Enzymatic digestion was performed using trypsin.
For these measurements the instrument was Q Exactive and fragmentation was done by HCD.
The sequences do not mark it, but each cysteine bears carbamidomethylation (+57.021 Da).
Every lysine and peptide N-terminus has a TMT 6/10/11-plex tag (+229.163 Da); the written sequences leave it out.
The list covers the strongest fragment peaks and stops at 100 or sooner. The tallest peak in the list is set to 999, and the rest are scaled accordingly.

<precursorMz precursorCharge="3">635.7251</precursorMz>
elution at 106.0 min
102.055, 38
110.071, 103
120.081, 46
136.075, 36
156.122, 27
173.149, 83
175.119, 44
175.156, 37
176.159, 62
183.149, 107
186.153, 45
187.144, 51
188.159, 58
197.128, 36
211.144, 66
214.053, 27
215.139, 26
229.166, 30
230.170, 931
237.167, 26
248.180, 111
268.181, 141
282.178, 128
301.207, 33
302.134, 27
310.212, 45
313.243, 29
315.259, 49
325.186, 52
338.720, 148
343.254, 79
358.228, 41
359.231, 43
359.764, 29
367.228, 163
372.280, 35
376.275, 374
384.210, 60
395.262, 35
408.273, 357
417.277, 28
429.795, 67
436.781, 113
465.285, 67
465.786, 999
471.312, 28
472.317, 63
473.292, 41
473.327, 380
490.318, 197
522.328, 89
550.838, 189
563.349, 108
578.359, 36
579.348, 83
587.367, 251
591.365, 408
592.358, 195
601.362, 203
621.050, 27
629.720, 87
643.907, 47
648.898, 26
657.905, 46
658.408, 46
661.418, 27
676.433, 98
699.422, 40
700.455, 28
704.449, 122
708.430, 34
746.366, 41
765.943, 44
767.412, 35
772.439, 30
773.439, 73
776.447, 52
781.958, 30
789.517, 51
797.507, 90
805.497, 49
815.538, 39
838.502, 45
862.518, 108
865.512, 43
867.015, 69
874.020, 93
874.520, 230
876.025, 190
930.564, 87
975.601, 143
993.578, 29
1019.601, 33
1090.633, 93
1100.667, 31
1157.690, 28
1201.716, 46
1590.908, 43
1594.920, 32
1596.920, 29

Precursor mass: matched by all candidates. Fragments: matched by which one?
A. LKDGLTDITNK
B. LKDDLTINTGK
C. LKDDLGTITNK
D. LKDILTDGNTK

Choose C, LKDDLGTITNK. b and y ions matched to peaks: 14 for A, 11 for B, 21 for C and 8 for D.

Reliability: 99%
Fragment annotation:
- internal TI-CO, 187.144
- internal TI-H2O, 197.128
- internal TI, 215.139
- intact tag, 230.170
- a1, 315.259
- b1, 343.254
- y1, 376.275
- b3²⁺, 408.273
- b4²⁺, 465.786
- y2-NH3, 473.292
- y2, 490.318
- b5²⁺, 522.328
- b6²⁺, 550.838
- y3, 591.365
- b7-H2O²⁺, 592.358
- b7²⁺, 601.362
- precursor-H2O³⁺, 629.720
- b8-H2O²⁺, 648.898
- b8²⁺, 657.905
- b8²⁺ isotope, 658.408
- b9-H2O²⁺, 699.422
- y4, 704.449
- b9²⁺, 708.430
- y10²⁺, 781.958
- y5, 805.497
- b3, 815.538
- y6, 862.518
- b4, 930.564
- y7, 975.601
- y8, 1090.633
- b6, 1100.667
- b7, 1201.716